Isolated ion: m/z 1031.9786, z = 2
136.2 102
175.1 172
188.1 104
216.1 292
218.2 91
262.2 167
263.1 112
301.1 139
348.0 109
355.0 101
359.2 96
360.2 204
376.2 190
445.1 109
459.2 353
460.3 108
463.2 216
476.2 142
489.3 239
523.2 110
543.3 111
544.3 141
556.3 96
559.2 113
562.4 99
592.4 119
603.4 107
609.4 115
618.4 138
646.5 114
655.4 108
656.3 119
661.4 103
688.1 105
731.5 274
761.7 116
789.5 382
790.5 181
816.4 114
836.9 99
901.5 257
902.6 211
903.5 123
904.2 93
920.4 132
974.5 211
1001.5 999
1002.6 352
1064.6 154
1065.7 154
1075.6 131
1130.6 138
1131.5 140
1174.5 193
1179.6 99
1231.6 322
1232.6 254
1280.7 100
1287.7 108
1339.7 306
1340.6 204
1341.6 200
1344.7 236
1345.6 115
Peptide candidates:
#1 GWGATM(+15.99)VLTEPDAGSDVGAGR, confident
Modified residues: oxidation on M6; Molecular formula: C86H135N25O32S; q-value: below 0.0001; Source protein: Broad-specificity linear acyl-CoA dehydrogenase FadE5 (fadE5, Q3L887); Residues: 157-177; Species: Mycolicibacterium smegmatis
Labelled peaks: 175.1 = y1 +R, 360.2 = y4 +GAG, 459.2 = y5 +V, 661.4 = y7 +SD, 789.5 = y9 +AG, 1001.5 = y11 +PD, 1130.6 = y12 +E, 1231.6 = y13 +T, 1344.7 = y14 +L, 301.1 = b3 +GWG, 216.1 = a2, 460.3 = y5 13C, 790.5 = y9 13C, 1002.6 = y11 13C, 1232.6 = y13 13C

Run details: The analysed material came from Mycolicibacterium smegmatis. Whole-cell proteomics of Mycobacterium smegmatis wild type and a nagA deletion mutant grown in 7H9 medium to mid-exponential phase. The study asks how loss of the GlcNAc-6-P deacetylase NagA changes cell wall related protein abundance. Sample conditions: material: whole cells; medium: Middlebrook 7H9; time: mid-exponential phase (OD600 0.8); genotype: nagA deletion mutant. The protease here was trypsin. Run on Orbitrap Fusion. The fragment scans are low resolution (about ±0.5 m/z).